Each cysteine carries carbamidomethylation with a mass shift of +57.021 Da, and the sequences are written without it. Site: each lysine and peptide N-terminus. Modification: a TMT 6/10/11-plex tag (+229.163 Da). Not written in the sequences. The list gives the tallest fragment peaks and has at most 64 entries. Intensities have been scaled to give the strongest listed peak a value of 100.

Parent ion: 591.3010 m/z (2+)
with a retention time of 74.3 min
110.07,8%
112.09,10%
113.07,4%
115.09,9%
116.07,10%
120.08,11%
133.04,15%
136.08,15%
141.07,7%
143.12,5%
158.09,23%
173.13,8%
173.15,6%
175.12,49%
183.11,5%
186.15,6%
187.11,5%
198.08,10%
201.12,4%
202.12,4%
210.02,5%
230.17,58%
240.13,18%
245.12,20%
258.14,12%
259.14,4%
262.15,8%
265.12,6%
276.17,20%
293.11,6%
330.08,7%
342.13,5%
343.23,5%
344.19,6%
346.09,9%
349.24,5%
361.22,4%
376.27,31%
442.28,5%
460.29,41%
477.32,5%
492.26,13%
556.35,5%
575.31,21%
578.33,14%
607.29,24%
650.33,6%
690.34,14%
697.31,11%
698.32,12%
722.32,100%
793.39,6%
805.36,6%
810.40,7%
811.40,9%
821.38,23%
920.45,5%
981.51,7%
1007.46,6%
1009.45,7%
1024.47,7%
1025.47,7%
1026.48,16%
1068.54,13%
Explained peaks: 112.09 imm(R-NH3); 120.08 imm(F); 158.09 y1-NH3+; 175.12 y1+; 187.11 int(VS); 230.17 cleaved tag; 245.12 y2-NH3+; 262.15 y2+; 344.19 y3-NH3+; 346.09 int(DDD); 349.24 a1+; 361.22 y3+; 442.28 y4-H2O+; 460.29 y4+; 492.26 b2+; 575.31 y5+; 607.29 b3+; 690.34 y6+; 722.32 b4+; 793.39 a5+; 805.36 y7+; 821.38 b5+; 920.45 b6+
First choice: FDDDVVSR [99%]
Modified residues: only the fixed ones
Monoisotopic mass: 1180.5927 Da
Share of listed intensity explained: 56%
Bonds covered: 7 of 7
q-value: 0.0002
Source protein: Ubiquitin carboxyl-terminal hydrolase 7 (USP7, Q93009)
Measured neutral mass: 1180.587 Da
Order not shown by the fragments: none

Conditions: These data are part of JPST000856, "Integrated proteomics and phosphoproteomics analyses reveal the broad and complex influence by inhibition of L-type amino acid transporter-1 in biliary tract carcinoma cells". The material is from Homo sapiens. Cleavage enzyme: trypsin. Run on Q Exactive.